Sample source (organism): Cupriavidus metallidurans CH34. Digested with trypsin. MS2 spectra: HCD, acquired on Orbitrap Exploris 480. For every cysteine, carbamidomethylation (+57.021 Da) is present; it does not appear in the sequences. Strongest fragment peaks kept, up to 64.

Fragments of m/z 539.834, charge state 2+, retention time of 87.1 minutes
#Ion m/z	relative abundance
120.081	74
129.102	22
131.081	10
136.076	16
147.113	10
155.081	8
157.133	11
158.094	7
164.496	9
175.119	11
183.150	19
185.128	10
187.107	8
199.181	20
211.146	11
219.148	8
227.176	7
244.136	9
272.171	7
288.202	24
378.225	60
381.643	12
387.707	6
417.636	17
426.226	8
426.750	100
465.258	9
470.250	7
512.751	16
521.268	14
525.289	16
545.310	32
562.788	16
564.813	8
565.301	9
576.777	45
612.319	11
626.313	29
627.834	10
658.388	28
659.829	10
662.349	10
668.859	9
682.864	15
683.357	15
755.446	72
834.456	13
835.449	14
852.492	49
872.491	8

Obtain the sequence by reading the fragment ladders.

The neutral mass is 1077.653 Da for the 2+ precursor at m/z 539.834.

With water plus a proton (19.018) as the starting point, the y ladder from the C-terminus reads:
y1 175.119: +156.101 = R
y2 288.202: +113.083 = L/I
y 658.388: +370.186 = a gap, not read here
y 755.446: +97.058 = P
y 852.492: +97.046 = P
What remains between the final y ion and the whole peptide (MH+)? 226.17 = perhaps L/I + L/I

Sequence with mass gaps: (226.17 Da)PP(370.186 Da)LR. L stands for leucine or isoleucine, which have the same mass.

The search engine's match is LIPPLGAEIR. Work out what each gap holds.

226.17 = LI (calculated 226.168)
370.186 = LGAE (calculated 370.185)
Whole peptide: calculated 1077.655 Da, measured 1077.653.

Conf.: confident, 99%
Peak assignments: y(1)-NH3+ at 158.094 | y(1)+ at 175.119 | IP-CO internal at 183.150 | a(2)+ at 199.181 | IP internal at 211.146 | b(2)+ at 227.176 | y(2)+ at 288.202 | y(7)++ at 378.225 | y(8)++ at 426.750 | PPLGAE internal at 565.301 | y(6)+ at 658.388 | y(7)+ at 755.446 | y(8)+ at 852.492